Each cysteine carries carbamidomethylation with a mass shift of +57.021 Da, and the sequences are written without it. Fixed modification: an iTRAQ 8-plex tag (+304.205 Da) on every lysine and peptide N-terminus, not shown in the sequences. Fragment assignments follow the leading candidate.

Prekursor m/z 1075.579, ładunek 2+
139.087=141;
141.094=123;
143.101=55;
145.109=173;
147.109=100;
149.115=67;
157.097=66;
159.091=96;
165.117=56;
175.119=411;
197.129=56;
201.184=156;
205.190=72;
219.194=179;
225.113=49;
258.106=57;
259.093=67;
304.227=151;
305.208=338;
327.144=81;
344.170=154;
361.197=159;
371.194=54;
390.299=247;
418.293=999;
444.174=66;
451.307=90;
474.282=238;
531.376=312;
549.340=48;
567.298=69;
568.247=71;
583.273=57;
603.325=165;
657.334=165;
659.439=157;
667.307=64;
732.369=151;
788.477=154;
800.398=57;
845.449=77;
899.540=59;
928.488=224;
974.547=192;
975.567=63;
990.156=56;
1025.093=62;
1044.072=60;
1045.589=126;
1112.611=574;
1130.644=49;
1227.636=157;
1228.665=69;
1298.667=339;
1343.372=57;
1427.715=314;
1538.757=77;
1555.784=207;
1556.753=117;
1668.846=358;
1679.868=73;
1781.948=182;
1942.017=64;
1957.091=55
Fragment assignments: 175.119 y1, 361.197 y2, 474.282 y3, 603.325 y4, 732.369 y5, 845.449 y6, 418.293 b1, 531.376 b2, 659.439 b3, 788.477 b4, 974.547 b6, 1045.589 b7, 344.170 y2-NH3, 928.488 y7-CH4SO, 1112.611 y9-CH4SO, 1227.636 y10-CH4SO, 1298.667 y11-CH4SO, 1427.715 y12-CH4SO, 1555.784 y13-CH4SO, 390.299 a1, 258.106 internal ADA, 371.194 internal LQE, 444.174 internal QEAD, 159.091 imm. W
Potential peptides:
1. ILQEADAIM(ox)IEELWR - 99%
Mods: oxidation on M9 | Cleavages seen: 12 of 14 | Source protein: GMP synthase [glutamine-hydrolyzing] (PHATRDRAFT_27735, B7G0I5) | Protein positions: 436-450 | Neutral mass: 2149.143 Da | Stretches of unproven order: A5-D6, I8-M9

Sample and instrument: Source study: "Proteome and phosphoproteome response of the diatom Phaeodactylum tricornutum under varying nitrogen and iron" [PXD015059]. The sample under study is from Phaeodactylum tricornutum. Conditions of this sample: material: cells. Digestion was done with trypsin. Which instrument? LTQ Orbitrap Velos.